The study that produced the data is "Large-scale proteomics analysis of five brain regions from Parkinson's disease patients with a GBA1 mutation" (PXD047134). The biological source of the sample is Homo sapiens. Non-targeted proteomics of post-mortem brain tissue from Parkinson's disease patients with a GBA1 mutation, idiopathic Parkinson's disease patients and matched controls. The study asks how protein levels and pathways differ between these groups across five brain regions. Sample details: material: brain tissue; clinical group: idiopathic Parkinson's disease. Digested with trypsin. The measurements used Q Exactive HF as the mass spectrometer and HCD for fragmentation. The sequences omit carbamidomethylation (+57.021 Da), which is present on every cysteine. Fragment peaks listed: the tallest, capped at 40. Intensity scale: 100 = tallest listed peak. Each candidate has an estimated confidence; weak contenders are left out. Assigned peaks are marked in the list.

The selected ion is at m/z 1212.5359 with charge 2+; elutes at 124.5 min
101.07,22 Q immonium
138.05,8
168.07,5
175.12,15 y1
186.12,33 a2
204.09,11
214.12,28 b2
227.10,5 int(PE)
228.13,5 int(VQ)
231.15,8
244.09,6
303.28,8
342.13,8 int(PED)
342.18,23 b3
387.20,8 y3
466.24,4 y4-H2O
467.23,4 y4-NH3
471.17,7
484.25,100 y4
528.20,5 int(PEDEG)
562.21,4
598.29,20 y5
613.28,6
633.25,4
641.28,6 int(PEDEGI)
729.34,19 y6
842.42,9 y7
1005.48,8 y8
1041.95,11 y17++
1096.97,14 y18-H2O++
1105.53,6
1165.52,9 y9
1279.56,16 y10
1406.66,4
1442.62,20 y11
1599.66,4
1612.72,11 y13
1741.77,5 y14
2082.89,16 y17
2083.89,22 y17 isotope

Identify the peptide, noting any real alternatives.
{"NVQPEDEGIYNCYIMNPPDR": "confident"}

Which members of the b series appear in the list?
b2 and b3.

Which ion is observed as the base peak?
Assignment for m/z 484.25: y4, i.e. the last 4 residues (PPDR), charge 1+.

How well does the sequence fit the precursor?
Error +2.1 ppm vs. calculated m/z 1212.5334.

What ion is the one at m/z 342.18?
The identity of the m/z 342.18 peak is b3: the first 3 residues (NVQ), charge 1+.